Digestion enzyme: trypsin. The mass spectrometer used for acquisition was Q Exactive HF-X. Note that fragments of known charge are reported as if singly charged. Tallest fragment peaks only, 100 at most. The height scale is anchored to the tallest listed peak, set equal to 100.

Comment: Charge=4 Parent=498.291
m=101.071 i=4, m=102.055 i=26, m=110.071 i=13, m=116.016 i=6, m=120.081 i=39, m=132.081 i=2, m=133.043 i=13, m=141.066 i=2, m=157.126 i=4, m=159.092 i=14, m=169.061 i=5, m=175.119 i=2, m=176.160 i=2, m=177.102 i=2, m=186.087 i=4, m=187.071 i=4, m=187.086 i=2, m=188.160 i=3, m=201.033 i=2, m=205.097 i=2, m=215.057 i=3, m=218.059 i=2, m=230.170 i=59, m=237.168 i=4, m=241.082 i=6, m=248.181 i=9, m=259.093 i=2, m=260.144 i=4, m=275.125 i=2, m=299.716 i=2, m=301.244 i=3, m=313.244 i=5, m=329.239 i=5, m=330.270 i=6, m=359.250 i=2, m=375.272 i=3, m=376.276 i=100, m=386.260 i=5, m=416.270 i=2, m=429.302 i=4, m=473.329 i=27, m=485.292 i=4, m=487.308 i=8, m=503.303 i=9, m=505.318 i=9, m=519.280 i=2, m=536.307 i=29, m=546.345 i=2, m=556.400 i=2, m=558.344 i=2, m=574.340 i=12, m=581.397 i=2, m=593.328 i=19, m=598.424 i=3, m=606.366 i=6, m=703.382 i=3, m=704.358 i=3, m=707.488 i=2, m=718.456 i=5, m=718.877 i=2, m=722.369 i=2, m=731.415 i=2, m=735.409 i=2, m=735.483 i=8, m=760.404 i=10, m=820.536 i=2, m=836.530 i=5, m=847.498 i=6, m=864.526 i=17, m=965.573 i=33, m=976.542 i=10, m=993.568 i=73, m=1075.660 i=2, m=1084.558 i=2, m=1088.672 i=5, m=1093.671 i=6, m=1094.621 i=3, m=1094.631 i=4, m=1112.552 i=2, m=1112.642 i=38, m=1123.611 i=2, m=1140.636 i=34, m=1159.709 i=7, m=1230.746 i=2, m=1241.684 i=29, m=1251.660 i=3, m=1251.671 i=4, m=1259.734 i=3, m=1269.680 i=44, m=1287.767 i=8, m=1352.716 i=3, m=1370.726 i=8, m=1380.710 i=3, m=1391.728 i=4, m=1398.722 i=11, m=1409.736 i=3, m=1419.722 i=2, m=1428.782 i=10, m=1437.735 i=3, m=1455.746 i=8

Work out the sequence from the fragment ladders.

Given a precursor m/z of 498.291 and a charge of 4+, the neutral mass equals 1989.135 Da.

y ions read from the C-terminal end; the starting point is water plus a proton (19.018):
y1 376.276: +357.258 = K(+229.16)
y2 473.329: +97.053 = P
y4 731.415: +258.086 = maybe E + E
y5 1088.672: +357.257 = K(+229.16)
y6 1159.709: +71.037 = A
y7 1230.746: +71.037 = A
y8 1287.767: +57.021 = G
Delta (MH+ - last y): 702.38 = an unread stretch

b ions in order from the N-terminus, measured from a proton (1.007):
b1 329.239: +328.232 = V with the terminal +229.16
b2 416.270: +87.031 = S
b3 503.303: +87.033 = S
b4 574.340: +71.037 = A
b5 703.382: +129.042 = E
b6 760.404: +57.022 = G
b 1259.734: +499.330 = an unread stretch

Combined: (+229.16)-VSSAEGAAK(+229.16)[258.086 Da]PK(+229.16). These steps give only the mass of each gap.

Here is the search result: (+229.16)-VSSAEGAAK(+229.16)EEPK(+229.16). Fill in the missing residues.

Gap 258.086 -> EE (258.085)
Peptide mass: 1989.135 Da (calculated).

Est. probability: 99%
Annotation:
  376.276 y1
  473.329 y2
  237.168 y2^2+
  731.415 y4
  1088.672 y5
  1159.709 y6
  1230.746 y7
  1287.767 y8
  329.239 b1
  416.270 b2
  503.303 b3
  574.340 b4
  703.382 b5
  760.404 b6
  1259.734 b9
  359.250 y1-NH3
  485.292 b3-H2O
  301.244 a1
  546.345 a4
  558.344 int(AK(+229.16)E)
  102.055 imm E
  230.170 cleaved tag